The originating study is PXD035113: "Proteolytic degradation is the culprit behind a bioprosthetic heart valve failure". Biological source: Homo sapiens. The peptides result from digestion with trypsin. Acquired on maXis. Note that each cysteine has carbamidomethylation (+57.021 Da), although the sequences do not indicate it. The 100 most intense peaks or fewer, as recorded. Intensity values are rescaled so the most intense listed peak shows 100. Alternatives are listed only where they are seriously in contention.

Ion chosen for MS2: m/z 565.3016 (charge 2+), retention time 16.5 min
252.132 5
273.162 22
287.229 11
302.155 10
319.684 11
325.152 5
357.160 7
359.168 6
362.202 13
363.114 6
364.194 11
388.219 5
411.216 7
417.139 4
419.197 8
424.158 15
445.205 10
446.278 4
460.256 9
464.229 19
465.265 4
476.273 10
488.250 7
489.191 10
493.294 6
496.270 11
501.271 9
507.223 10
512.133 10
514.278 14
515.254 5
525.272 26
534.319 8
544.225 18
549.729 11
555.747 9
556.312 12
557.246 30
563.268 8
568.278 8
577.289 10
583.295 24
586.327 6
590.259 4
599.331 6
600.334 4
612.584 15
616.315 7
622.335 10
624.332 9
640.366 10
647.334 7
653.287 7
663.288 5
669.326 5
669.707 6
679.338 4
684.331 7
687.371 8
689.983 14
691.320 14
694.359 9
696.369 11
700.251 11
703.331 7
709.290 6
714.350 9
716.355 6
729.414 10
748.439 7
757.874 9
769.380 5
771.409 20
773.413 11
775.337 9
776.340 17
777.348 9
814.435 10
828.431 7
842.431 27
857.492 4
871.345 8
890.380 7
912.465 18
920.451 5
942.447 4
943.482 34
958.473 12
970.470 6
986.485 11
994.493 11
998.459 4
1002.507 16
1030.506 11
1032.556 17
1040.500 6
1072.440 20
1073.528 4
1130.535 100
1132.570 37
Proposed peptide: VSTAFVYTKN - good
Mods: none
Calculated monoisotopic mass: 1128.5815 Da
Precursor mass error: +6.3 ppm
Share of listed intensity explained: 13%
Cleavages seen: 7 of 9
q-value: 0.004
Protein: Apolipoprotein B-100 (APOB, P04114)
Protein's organism: Homo sapiens
Termini: one end was not made by the enzyme
Annotated peaks:
- y3, 362.202
- y4, 525.272
- y5, 624.332
- y6, 771.409
- y7, 842.431
- y8, 943.482
- y9, 1030.506
- b5-H2O, 488.250